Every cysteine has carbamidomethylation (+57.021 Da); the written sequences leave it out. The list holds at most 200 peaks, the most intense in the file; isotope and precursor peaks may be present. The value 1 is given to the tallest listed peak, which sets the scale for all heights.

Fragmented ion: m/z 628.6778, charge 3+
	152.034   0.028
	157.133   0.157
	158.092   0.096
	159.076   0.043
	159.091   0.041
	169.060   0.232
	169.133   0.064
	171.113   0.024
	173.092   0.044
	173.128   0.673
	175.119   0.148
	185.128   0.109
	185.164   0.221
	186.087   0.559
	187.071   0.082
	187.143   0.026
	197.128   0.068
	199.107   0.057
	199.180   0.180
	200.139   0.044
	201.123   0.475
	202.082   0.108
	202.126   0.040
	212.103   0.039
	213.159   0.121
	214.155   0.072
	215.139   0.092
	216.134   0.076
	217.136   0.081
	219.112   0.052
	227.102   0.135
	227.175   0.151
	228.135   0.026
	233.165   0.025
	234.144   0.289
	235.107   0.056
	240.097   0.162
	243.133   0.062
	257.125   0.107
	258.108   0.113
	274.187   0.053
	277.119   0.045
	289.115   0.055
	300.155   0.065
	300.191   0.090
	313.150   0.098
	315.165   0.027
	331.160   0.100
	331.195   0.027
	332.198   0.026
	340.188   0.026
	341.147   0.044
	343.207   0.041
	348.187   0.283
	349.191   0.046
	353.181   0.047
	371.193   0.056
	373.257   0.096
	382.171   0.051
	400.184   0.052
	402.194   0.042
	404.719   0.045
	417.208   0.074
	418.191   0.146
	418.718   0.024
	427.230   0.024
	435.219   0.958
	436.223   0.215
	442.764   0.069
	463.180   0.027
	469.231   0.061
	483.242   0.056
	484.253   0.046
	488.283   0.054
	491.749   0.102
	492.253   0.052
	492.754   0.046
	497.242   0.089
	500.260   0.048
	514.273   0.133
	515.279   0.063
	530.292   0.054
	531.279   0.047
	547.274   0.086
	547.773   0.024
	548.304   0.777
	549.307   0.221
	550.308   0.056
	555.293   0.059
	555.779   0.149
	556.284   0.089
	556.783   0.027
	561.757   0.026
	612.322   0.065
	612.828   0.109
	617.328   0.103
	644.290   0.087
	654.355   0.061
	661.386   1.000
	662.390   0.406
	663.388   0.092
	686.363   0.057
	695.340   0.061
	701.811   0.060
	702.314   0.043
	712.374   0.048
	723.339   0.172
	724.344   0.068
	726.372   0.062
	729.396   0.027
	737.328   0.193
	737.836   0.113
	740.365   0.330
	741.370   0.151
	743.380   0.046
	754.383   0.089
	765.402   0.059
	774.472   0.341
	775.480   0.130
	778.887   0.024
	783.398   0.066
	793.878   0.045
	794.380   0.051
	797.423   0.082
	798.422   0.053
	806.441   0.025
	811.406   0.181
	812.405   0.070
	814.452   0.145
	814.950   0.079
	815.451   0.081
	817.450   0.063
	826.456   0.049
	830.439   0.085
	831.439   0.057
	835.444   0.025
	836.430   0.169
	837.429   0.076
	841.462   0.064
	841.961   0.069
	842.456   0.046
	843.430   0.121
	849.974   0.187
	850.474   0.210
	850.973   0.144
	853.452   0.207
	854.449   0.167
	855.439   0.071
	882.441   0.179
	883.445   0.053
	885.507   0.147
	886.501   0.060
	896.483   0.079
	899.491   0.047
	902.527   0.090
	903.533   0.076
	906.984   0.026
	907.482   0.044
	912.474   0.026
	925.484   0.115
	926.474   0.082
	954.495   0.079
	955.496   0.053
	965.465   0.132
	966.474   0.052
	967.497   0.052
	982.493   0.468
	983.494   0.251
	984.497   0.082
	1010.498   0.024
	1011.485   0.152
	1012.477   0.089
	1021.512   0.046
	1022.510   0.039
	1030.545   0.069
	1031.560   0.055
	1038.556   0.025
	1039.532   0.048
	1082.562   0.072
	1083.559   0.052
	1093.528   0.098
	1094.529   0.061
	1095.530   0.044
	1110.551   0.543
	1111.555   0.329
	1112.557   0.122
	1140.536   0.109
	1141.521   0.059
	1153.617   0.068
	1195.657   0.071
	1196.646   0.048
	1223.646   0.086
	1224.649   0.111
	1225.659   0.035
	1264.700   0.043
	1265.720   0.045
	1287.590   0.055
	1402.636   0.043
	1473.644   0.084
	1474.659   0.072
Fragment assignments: y2 +SK (234.144) | y3 +N (348.187) | y4 +S (435.219) | y5 +I (548.304) | y6 +L (661.386) | y6^2 (331.195) | y7 +I (774.472) | y8 +Q (902.527) | y14^2 (814.452) | y15^2 +A (849.974) | y16^2 +N (906.984) | b2 +AN (186.087) | b3 +A (257.125) | b5 +TR (514.273) | b7 +PE (740.365) | b8 +I (853.452) | b8^2 (427.230) | b9 +E (982.493) | b9^2 (491.749) | b10 +Q (1110.551) | b10^2 (555.779) | b11 +I (1223.646) | b11^2 (612.322) | y2-18 (216.134) | y3-17 (331.160) | y4-18 (417.208) | y4-17 (418.191) | y5-18 (530.292) | y5-17 (531.279) | y8-17 (885.507) | y8-18^2 (442.764) | y15-17^2 (841.462) | b2-17 (169.060) | b3-17 (240.097) | b4-17 (341.147) | b5-17 (497.242) | b7-17 (723.339) | b8-18 (835.444) | b8-17 (836.430) | b8-17^2 (418.718) | b9-17 (965.465) | b9-17^2 (483.242) | b10-17 (1093.528) | a2 (158.092) | a7 (712.374) | a9 (954.495) | a10 (1082.562) | AT internal (173.092) | IS-28 internal (173.128) | PE-28 internal (199.107) | IL-28 internal (199.180) | IS internal (201.123) | SN internal (202.082) | EI-28 internal (215.139) | PE internal (227.102) | IL internal (227.175) | EI internal (243.133) | EQ internal (258.108) | SNS internal (289.115) | ISN internal (315.165) | PEI internal (340.188) | IEQ-18 internal (353.181) | IEQ internal (371.193) | PEIE internal (469.231) | TRPE internal (484.253) | IS internal isotope (202.126) | y3 isotope (349.191) | y4 isotope (436.223) | b9^2 isotope (492.253) | b9^2 2nd isotope (492.754) | b5 isotope (515.279) | y5 isotope (549.307) | y5 2nd isotope (550.308) | b10^2 isotope (556.284) | b10^2 2nd isotope (556.783) | y6 isotope (662.390) | y6 2nd isotope (663.388) | b7-17 isotope (724.344) | b7 isotope (741.370) | y7 isotope (775.480) | y14^2 isotope (814.950) | y14^2 2nd isotope (815.451) | b8-17 isotope (837.429) | y15-17^2 isotope (841.961) | y15-17^2 2nd isotope (842.456) | y15^2 isotope (850.474) | y15^2 2nd isotope (850.973) | b8 isotope (854.449) | y8 isotope (903.533) | y16^2 isotope (907.482) | a9 isotope (955.496) | b9-17 isotope (966.474) | b9 isotope (983.494) | b9 2nd isotope (984.497) | a10 isotope (1083.559) | b10-17 isotope (1094.529) | b10-17 2nd isotope (1095.530) | b10 isotope (1111.555) | b10 2nd isotope (1112.557) | b11 isotope (1224.649) | b11 2nd isotope (1225.659)
Top candidate: ANATRPEIEQILISNSK [firm]
Monoisotopic mass: 1883.0112 Da
Precursor error: +0.2 ppm
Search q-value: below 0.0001
Source protein: Glutamate synthase [NADPH] large chain (gltB, Q5LLZ6)
Location: 155-171
Species: Ruegeria pomeroyi
Residues whose order the peaks leave open: T4-R5, P6-E7, S16-K17

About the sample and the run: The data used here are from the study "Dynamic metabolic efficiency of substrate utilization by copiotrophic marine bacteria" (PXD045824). The study's record names Alteromonas macleodii and Ruegeria pomeroyi DSS-3. The sample: strain: DSS-3; material: cells; medium: acetate. Protease for the digest: trypsin. Acquisition was done on Orbitrap Fusion.